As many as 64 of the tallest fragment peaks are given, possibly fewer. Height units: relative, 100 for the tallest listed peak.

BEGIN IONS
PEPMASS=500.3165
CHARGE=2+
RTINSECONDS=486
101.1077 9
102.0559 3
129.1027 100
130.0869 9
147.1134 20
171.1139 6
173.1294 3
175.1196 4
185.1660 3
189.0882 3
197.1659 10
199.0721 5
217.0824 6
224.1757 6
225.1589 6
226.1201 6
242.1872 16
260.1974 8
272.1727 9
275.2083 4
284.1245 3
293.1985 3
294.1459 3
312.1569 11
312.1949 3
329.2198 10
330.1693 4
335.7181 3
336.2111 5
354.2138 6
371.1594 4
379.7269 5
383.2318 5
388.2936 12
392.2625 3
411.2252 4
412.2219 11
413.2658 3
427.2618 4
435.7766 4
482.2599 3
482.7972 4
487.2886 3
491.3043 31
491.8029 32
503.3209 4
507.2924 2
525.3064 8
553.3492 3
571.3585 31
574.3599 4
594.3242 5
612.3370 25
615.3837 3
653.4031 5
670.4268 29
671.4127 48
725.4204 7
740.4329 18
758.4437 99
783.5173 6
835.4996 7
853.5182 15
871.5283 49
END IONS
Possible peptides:
* KLSPADKLK, 0.99
Modifications: none; Elemental formula: C45H82N12O13; Theoretical neutral mass: 998.6124 Da; Mass error: +6.0 ppm; Matched intensity: 70%; Order taken from the database: none
Identified fragments: 129.10 -> y1-H2O, 758.44 -> y7, 871.53 -> y8, 671.41 -> y6, 491.80 -> parent-NH3²⁺, 612.34 -> b6, 147.11 -> y1, 740.43 -> b7, 242.19 -> b2, 853.52 -> b8, 388.29 -> y3, 412.22 -> int. PADK, 329.22 -> b3, 130.09 -> y1-NH3, 101.11 -> a1, 525.31 -> int. PADKL, 260.20 -> y2, 835.50 -> b8-H2O, 225.16 -> b2-NH3, 224.18 -> b2-H2O, 594.32 -> b6-H2O, 336.21 -> y6²⁺, 379.73 -> y7²⁺, 653.40 -> y6-H2O, 503.32 -> y4, 574.36 -> y5, 371.16 -> int. SPAD, 427.26 -> b8²⁺, 312.19 -> b3-NH3, 284.12 -> int. PAD
Looks chimeric with: ESIVAPQKK, charge 2, m/z 500.30; its peaks: 217.08 -> b2, 275.21 -> y2, 330.17 -> b3, 571.36 -> y5, 670.43 -> y6, 783.52 -> y7

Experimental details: Organisms in this study: Nitratidesulfovibrio vulgaris str. Hildenborough and Methanococcus maripaludis S2. Cleaved with trypsin. Fragmentation by HCD; spectra measured on Orbitrap Exploris 480.